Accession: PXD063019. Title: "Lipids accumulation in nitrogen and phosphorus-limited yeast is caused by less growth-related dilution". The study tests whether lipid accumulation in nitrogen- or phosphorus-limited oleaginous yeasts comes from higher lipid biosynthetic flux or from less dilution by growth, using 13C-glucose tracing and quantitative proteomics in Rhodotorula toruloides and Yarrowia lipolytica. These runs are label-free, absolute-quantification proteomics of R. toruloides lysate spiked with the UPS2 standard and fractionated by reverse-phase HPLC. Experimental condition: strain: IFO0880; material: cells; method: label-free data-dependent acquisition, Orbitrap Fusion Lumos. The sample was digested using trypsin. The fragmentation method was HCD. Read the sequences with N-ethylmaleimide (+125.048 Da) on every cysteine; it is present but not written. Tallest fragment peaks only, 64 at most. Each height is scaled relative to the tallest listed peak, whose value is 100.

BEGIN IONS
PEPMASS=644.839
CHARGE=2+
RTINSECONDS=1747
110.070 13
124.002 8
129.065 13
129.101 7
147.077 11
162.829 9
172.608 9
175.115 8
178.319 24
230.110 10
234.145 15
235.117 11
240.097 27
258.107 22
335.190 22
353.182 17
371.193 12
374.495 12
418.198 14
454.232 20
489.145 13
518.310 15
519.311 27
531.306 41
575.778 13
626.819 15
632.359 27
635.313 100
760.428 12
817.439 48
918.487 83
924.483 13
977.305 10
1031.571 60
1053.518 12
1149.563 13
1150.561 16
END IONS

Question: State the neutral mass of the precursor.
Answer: Evaluating 2 × (m/z − 1.00728) gives 1287.663 Da.

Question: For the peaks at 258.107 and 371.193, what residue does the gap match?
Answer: Observed difference: 113.086. Matching residue: leucine or isoleucine (L/I). Residue mass: 113.084.

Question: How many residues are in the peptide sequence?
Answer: Length: 12 residues.

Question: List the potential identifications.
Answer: EQLTGQTPVTSK (confidence 99%)

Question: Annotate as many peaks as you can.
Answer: y9 (918.487); y10 (1031.571); y8 (817.439); y5 (531.306); b2-18 (240.097); y6 (632.359); b2 (258.107); y3 (335.190); b4-18 (454.232); b3-18 (353.182); y2 (234.145); b3 (371.193); y7 (760.428); a2 (230.110); y1-18 (129.101)

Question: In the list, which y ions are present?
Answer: y2, y3, y5, y6, y7, y8, y9 and y10.